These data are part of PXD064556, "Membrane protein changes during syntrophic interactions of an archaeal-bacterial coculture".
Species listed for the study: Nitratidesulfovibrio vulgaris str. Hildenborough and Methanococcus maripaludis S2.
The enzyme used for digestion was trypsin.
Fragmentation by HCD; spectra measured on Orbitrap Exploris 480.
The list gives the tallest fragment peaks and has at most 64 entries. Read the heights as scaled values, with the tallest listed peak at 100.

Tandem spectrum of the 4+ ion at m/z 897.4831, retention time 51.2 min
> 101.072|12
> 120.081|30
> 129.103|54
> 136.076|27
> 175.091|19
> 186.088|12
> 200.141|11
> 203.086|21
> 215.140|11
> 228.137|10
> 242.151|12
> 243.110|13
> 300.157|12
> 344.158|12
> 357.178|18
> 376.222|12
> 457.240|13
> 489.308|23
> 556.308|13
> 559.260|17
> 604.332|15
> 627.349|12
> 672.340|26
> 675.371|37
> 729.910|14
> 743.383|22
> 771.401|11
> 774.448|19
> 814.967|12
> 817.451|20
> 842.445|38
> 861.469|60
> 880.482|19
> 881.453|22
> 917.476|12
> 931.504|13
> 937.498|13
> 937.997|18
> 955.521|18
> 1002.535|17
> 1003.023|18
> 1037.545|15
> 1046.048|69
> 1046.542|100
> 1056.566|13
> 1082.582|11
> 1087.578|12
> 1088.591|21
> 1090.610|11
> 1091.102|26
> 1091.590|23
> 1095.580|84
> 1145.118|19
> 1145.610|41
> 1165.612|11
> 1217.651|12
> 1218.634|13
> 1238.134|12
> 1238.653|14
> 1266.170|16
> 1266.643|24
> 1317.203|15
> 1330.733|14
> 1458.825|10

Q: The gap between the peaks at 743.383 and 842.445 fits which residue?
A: Gap: 99.062 | Match: valine (V) | Residue mass: 99.068

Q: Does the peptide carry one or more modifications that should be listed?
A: No reportable modification.

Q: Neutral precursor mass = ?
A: 3585.903 Da, i.e. (m/z − 1.00728) × 4.

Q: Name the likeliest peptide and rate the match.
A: AMLQDIAVLTGGQVVSEDMGIKLENISVADLGTAK
Estimated confidence: very strong
Other possibilities: n/a

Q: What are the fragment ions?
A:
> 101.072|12 Q immonium
> 120.081|30 ?
> 129.103|54 y1-H2O
> 136.076|27 ?
> 175.091|19 a2
> 186.088|12 int. GQ
> 200.141|11 y2-H2O
> 203.086|21 b2
> 215.140|11 int. LT
> 228.137|10 int. QV
> 242.151|12 int. LQ
> 243.110|13 int. GGQ
> 300.157|12 int. DIA
> 344.158|12 int. TGGQ
> 357.178|18 int. LQD
> 376.222|12 y4
> 457.240|13 ?
> 489.308|23 y5
> 556.308|13 ?
> 559.260|17 b5
> 604.332|15 y6
> 627.349|12 ?
> 672.340|26 b6
> 675.371|37 y7
> 729.910|14 y14^2
> 743.383|22 b7
> 771.401|11 ?
> 774.448|19 y8
> 814.967|12 y16^2
> 817.451|20 ?
> 842.445|38 b8
> 861.469|60 y9
> 880.482|19 y17^2
> 881.453|22 ?
> 917.476|12 ?
> 931.504|13 ?
> 937.498|13 ?
> 937.997|18 y18^2
> 955.521|18 b9
> 1002.535|17 y19^2
> 1003.023|18 ?
> 1037.545|15 y20-NH3^2
> 1046.048|69 y20^2
> 1046.542|100 y20^2 13C
> 1056.566|13 b10
> 1082.582|11 ?
> 1087.578|12 ?
> 1088.591|21 y11
> 1090.610|11 ?
> 1091.102|26 ?
> 1091.590|23 ?
> 1095.580|84 y21^2
> 1145.118|19 y22^2
> 1145.610|41 y22^2 13C
> 1165.612|11 ?
> 1217.651|12 y12
> 1218.634|13 ?
> 1238.134|12 ?
> 1238.653|14 ?
> 1266.170|16 y25^2
> 1266.643|24 ?
> 1317.203|15 ?
> 1330.733|14 y13
> 1458.825|10 y14

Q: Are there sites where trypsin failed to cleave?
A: n = 1; after K22.